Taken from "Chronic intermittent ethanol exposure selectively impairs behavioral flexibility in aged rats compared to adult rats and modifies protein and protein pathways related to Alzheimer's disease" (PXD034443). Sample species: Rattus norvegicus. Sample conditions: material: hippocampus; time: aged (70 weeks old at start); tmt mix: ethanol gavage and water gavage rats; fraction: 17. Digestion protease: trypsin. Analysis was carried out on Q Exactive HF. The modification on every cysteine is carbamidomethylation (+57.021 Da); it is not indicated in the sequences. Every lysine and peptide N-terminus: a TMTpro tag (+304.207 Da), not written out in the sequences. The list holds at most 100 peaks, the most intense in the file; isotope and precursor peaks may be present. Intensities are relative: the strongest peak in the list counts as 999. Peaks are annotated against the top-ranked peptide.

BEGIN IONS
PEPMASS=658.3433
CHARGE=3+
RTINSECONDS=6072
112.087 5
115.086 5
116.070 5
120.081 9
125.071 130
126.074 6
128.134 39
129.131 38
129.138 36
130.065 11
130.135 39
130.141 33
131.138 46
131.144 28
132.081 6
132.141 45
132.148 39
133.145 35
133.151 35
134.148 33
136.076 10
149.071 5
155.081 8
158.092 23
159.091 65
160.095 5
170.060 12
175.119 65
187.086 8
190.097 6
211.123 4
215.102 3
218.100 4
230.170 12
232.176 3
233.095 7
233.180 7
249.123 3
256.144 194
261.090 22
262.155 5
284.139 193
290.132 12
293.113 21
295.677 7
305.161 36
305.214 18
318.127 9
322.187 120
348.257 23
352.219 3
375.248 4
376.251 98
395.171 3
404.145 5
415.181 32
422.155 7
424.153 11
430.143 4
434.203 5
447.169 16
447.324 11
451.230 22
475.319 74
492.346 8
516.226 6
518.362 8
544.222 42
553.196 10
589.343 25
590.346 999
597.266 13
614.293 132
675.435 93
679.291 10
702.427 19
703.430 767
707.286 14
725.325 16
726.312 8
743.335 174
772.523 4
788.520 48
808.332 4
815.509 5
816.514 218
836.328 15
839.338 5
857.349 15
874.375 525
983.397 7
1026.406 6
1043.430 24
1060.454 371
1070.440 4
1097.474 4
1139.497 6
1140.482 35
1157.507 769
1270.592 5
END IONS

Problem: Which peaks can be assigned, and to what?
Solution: 175.119 y1, 322.187 y2, 451.230 y3, 614.293 y4, 743.335 y5, 874.375 y6, 1060.454 y7, 1157.507 y8, 1270.592 y9, 376.251 b1, 475.319 b2, 590.346 b3, 703.430 b4, 816.514 b5, 158.092 y1-NH3, 305.161 y2-NH3, 434.203 y3-NH3, 597.266 y4-NH3, 725.325 y5-H2O, 726.312 y5-NH3, 857.349 y6-NH3, 1043.430 y7-NH3, 1139.497 y8-H2O, 1140.482 y8-NH3, 348.257 a1, 447.324 a2, 675.435 a4, 788.520 a5, 215.102 internal VD, 233.095 internal ME-CO, 256.144 internal PW-CO, 261.090 internal ME, 284.139 internal PW, 290.132 internal WM-CO, 293.113 internal EY, 318.127 internal WM, 404.145 internal EYE-H2O, 415.181 internal PWM, 422.155 internal EYE, 424.153 internal MEY, 447.169 internal WME, 544.222 internal PWME, 553.196 internal MEYE, 707.286 internal PWMEY, 836.328 internal PWMEYE, 112.087 imm(R-NH3), 120.081 imm(F), 136.076 imm(Y), 159.091 imm(W), 305.214 whole tag, 128.134 reporter, 129.131 reporter, 129.138 reporter, 130.135 reporter, 130.141 reporter, 131.138 reporter, 131.144 reporter, 132.141 reporter, 132.148 reporter, 133.145 reporter, 133.151 reporter, 134.148 reporter, 160.095 imm(W) 13C

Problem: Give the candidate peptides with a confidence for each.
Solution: AVDLIPWMEYEFR
Confidence in the match: firm
Could also be: -

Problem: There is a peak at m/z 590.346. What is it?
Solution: m/z: 590.346 | Ion: b3 | Description: the first 3 residues (AVD), charge 1+

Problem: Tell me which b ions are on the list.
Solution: b1, b2, b3, b4 and b5.